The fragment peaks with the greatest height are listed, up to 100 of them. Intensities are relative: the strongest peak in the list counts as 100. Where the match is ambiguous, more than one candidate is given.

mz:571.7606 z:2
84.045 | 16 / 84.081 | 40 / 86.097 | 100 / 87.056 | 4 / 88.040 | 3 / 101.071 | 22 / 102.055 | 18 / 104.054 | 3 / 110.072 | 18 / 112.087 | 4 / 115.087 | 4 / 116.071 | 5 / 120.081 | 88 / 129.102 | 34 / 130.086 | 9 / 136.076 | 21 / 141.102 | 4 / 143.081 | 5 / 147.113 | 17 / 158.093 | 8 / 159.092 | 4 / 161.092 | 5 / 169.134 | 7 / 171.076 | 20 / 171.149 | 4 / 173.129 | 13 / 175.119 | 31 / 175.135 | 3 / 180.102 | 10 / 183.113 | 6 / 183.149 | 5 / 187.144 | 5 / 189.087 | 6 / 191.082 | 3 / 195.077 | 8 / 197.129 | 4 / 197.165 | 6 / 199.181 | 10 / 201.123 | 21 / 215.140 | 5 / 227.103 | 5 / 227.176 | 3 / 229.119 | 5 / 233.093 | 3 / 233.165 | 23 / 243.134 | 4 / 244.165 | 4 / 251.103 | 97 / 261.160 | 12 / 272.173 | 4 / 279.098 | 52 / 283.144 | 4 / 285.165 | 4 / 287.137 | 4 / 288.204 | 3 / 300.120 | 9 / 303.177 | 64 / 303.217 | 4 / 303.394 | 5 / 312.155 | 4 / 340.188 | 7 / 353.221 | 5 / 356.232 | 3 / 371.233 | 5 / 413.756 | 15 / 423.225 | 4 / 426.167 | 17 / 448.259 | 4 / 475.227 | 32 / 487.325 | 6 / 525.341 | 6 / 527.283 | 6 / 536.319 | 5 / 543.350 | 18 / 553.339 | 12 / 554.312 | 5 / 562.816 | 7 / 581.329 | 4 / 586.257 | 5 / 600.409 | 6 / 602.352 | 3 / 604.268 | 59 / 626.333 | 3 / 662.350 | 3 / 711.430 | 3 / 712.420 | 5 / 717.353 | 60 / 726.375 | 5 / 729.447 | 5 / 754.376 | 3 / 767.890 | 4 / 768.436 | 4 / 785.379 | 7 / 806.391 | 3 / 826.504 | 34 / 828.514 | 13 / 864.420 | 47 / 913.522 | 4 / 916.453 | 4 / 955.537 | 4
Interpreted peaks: 175.119 y1 | 303.177 y2 | 475.227 y4 | 604.268 y5 | 717.353 y6 | 864.420 y7 | 279.098 b2 | 426.167 b3 | 158.093 y1-NH3 | 285.165 y2-H2O | 586.257 y5-H2O | 88.040 a1 | 251.103 a2 | 215.140 LE-CO internal | 233.165 FL-CO internal | 243.134 LE internal | 261.160 FL internal | 84.045 E-H2O immonium | 86.097 L/I immonium | 101.071 Q immonium | 102.055 E immonium | 112.087 R-NH3 immonium | 120.081 F immonium | 136.076 Y immonium
Candidates:
1. DYFLEGDQR (prob. 0.99)
Modifications: none
Calculated mass: 1141.5040 Da
Share of listed intensity explained: 58%
Cleavages seen: 6 of 8
Source protein: Vacuolar protein sorting-associated protein 33B (VPS33B, Q9H267)
Taxon: Homo sapiens
Precursor neutral mass: 1141.507 Da
Residues the ladder does not order: D1-Y2, G6-D7

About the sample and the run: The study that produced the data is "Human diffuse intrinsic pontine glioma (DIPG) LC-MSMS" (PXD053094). Sample: Homo sapiens. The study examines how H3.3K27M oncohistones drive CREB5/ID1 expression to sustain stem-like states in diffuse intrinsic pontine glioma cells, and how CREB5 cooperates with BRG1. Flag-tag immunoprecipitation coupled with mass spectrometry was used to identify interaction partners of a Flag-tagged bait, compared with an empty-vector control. Conditions of this sample: material: anti-Flag immunoprecipitate from whole-cell lysate; extract: Flag affinity pull-down, SDS-PAGE gel bands. Proteins were subjected to digestion with trypsin. Spectra from Q Exactive HF, fragmentation method HCD.